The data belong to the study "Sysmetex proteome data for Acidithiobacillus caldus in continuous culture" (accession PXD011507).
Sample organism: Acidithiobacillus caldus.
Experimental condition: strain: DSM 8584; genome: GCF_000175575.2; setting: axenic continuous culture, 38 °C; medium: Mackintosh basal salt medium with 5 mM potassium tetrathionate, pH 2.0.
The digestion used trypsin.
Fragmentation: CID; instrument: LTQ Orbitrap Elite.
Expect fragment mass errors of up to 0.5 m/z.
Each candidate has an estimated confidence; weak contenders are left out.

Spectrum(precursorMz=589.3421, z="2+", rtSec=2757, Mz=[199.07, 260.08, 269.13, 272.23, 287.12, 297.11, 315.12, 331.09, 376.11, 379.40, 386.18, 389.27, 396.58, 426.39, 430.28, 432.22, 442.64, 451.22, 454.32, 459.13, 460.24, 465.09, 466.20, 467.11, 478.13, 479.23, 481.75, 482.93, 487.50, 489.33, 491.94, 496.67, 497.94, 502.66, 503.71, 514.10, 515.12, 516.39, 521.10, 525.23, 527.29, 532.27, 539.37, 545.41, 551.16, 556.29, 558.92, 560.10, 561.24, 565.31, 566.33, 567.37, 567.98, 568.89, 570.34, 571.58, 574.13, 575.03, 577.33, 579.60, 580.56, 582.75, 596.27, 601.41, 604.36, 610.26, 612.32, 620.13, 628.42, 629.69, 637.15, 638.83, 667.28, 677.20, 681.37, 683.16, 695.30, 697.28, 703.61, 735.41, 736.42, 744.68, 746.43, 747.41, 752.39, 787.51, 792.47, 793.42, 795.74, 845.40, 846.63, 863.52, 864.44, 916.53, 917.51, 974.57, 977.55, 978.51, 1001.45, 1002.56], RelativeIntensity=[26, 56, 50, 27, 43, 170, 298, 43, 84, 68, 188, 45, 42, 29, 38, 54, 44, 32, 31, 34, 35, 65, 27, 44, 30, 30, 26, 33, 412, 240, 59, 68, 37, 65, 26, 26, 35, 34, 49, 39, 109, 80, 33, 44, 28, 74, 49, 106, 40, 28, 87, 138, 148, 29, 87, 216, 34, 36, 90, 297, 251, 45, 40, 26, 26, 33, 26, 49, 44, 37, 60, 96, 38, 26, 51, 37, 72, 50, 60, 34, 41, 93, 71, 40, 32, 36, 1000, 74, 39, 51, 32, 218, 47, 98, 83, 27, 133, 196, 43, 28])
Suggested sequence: [Carbamyl]-ASLAPVAAHLGK
Est. probability: 0.80
Matched peaks: y4 = 454.32, y5 = 525.23, y6 = 596.27, y8 = 792.47, y9 = 863.52, b3 = 315.12, b4 = 386.18, b10 = 974.57, b10++ = 487.50, b3-H2O = 297.11, a3 = 287.12, y8 M+1 = 793.42, y9 M+1 = 864.44